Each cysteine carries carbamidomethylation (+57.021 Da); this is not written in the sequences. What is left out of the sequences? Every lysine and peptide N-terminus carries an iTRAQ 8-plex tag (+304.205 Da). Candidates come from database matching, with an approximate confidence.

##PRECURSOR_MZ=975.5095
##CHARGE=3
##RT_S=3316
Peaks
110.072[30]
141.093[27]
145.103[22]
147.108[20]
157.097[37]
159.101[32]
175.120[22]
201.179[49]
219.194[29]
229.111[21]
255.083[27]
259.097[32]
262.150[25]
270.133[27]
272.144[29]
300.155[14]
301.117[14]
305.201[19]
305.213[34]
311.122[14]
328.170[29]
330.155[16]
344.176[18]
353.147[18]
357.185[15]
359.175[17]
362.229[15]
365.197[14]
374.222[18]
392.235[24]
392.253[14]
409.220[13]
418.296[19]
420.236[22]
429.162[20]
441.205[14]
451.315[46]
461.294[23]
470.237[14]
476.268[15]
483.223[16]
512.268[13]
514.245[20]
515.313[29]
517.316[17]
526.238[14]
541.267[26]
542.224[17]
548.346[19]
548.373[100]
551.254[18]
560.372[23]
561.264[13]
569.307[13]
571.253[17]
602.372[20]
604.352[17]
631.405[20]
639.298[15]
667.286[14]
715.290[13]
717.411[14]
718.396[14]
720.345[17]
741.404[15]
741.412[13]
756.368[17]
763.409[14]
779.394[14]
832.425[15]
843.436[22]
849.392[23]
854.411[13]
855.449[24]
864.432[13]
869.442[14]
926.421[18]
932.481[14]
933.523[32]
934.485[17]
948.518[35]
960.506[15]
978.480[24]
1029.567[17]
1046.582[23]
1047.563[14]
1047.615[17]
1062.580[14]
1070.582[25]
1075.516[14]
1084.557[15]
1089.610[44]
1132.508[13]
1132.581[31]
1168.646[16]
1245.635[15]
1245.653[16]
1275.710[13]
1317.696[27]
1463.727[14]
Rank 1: GVVATTDVVEACTGVN(+0.98)IAVMVGGFPR
Match confidence: 0.30
Ion assignments:
- y1, 175.120
- intact tag, 305.213
- b1, 362.229
- b2, 461.294
- y4, 476.268
- b3, 560.372
- b4, 631.405
- b7, 948.518
- y10-NH3, 1029.567
- y10, 1046.582
- b8, 1047.615
- b10, 1275.710
- y13, 1317.696

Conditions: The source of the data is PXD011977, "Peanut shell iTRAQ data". Material from Arachis hypogaea was analysed. Experimental condition: run type: fraction series; material: shell; extract: high-pH reversed-phase peptide fraction; itraq channels: mixed treatment conditions. Proteolysis was carried out with trypsin. Analysis was carried out on TripleTOF 5600.